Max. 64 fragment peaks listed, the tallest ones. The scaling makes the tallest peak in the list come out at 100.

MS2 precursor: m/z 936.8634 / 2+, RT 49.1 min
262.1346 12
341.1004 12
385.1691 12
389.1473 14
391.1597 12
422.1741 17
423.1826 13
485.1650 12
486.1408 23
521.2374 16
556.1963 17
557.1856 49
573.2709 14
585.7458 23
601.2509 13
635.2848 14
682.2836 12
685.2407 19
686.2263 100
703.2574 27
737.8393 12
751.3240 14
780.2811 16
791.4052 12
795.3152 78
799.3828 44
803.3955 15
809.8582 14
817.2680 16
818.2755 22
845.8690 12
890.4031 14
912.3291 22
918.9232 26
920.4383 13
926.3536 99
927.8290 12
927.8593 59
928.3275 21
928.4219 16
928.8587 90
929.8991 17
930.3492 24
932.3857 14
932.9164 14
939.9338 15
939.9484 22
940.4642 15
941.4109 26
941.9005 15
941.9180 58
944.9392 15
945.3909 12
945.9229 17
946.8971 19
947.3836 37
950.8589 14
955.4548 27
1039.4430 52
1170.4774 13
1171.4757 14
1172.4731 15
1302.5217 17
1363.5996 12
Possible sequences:
1) QSGDDAEMIMC(cam)NVC(cam)DK [99%]
Elemental formula: C71H117N21O30S4
Mass error: -1.9 ppm
Cleavages seen: 7 of 15
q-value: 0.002
Stretches of unproven order: Q1-E7, C14-K16
Peak annotations:
422.1741: y_3
485.1650: b_5-H2O
521.2374: y_4
556.1963: b_6-H2O
557.1856: b_6-NH3
585.7458: y_9++
635.2848: y_5
685.2407: b_7-H2O
686.2263: b_7-NH3
703.2574: b_7
795.3152: y_6
817.2680: b_8-NH3
926.3536: y_7
927.8593: p-H2O++
930.3492: b_9-NH3
947.3836: b_9
1039.4430: y_8
1170.4774: y_9
1171.4757: y_9 isotope
1172.4731: y_9 2nd isotope

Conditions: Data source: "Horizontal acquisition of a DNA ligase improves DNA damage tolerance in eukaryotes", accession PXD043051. The sample is from Adineta vaga. Experimental condition: material: whole animal soluble protein extract. Protease: trypsin. The instrument was timsTOF Pro.